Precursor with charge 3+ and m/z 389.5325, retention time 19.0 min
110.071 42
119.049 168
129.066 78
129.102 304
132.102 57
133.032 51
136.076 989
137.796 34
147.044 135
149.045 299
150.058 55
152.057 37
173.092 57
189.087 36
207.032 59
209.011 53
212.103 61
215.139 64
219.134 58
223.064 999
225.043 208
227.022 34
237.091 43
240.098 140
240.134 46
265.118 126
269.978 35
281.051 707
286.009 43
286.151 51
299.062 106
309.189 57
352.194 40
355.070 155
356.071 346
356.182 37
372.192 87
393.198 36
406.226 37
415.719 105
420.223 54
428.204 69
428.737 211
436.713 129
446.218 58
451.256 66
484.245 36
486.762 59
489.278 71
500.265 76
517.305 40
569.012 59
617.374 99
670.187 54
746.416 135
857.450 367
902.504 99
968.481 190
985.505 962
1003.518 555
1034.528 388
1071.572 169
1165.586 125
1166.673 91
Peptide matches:
#1 YEQEKRNSL, secure
Theoretical neutral mass: 1165.5728 Da; Precursor mass error: +2.5 ppm; Explained intensity: 36%; Protein: SAFB-like transcription modulator (SLTM, Q9NWH9); Taxon: Homo sapiens; Precursor neutral mass: 1165.576 Da
Explained peaks: 132.102 y1, 219.134 y2, 489.278 y4, 617.374 y5, 309.189 y5++, 746.416 y6, 1003.518 y8, 857.450 y7-NH3, 428.737 y7-H2O++, 985.505 y8-H2O, 265.118 a2, 136.076 immonium Y

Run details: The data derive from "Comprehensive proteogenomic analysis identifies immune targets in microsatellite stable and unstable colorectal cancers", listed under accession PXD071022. Biological source: Homo sapiens. The analysis was done without digesting the sample with a protease. Instrument = Orbitrap Ascend.